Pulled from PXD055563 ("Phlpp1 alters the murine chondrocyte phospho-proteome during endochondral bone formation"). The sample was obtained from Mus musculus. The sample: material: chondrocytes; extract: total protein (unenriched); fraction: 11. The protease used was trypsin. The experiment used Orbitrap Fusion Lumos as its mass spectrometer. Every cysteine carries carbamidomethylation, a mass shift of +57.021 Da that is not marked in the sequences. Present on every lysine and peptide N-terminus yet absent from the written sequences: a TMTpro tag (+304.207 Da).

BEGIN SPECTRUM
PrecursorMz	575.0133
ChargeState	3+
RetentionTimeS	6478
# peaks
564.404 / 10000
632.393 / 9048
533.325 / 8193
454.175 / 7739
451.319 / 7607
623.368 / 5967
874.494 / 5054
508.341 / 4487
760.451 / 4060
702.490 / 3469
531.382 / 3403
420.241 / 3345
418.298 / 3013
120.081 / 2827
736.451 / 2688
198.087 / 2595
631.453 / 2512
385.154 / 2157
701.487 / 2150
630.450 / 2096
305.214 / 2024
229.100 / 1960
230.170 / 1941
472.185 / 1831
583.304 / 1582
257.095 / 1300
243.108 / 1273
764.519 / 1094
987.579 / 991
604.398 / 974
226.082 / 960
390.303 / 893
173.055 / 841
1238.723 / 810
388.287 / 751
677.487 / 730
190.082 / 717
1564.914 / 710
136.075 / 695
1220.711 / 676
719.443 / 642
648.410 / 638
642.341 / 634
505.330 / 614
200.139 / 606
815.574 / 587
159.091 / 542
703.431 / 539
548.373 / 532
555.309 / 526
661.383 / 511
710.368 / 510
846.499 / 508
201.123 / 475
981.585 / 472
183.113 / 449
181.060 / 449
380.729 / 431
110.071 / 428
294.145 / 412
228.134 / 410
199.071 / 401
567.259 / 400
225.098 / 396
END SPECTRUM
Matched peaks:
451.319  y_1 +K
508.341  y_2 +G
623.368  y_3 +D
736.451  y_4 +L
420.241  b_1 +D
533.325  b_2 +L
632.393  b_3 +V
760.451  b_4 +Q
874.494  b_5 +N
987.579  b_6 +L
505.330  a_2
604.398  a_3
846.499  a_5
173.055  internal-DG
200.139  internal-VQ-CO
228.134  internal-VQ
243.108  internal-QN
305.214  tag ion
Match: DLVQNLLDGK
Assignment confidence: 0.99
PTMs: only the fixed ones
Precursor mass error: +0.5 ppm
Cleavages seen: 9 of 9
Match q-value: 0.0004
Source protein: TATA-box binding protein associated factor 4 (Taf4, E9QAP7)
Protein positions: 580-589
Neutral mass: 1722.018 Da